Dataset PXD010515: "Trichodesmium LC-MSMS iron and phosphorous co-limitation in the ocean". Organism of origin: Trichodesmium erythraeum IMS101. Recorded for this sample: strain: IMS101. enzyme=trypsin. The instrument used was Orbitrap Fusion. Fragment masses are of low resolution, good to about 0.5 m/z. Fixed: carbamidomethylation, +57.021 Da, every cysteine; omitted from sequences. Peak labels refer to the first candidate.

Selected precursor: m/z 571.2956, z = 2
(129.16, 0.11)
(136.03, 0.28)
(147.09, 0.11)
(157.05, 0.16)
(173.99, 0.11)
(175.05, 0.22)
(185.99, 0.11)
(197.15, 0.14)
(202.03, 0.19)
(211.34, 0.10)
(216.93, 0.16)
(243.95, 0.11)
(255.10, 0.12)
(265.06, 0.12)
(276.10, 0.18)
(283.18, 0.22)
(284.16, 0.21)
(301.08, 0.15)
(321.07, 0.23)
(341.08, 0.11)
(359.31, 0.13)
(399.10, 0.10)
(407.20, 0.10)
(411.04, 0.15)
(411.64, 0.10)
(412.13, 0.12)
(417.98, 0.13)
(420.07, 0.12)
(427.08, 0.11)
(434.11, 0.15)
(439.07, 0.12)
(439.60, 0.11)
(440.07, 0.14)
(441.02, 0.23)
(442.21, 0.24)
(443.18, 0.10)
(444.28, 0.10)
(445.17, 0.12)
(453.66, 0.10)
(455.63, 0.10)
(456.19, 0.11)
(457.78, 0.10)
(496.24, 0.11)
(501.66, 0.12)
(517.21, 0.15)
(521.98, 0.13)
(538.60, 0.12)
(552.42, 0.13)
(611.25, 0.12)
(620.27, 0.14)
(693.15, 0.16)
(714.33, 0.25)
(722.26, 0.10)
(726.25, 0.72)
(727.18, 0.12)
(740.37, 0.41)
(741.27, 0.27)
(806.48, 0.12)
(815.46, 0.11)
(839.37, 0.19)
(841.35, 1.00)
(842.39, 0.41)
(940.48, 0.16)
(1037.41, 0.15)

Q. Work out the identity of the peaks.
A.
| m/z | ion |
|---|---|
| 175.05 | y1 +R |
| 439.07 | y3 +TY |
| 740.37 | y6 +STI |
| 841.35 | y7 +T |
| 940.48 | y8 +V |
| 202.03 | b2 +NS |
| 301.08 | b3 +V |
| 157.05 | y1-H2O |
| 321.07 | y2-NH3 |
| 283.18 | b3-H2O |
| 173.99 | a2 |
| 136.03 | imm(Y) |
| 842.39 | y7 13C |

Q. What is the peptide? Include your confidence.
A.
1. NSVTSTITYR - 99%

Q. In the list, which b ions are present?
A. b2 and b3.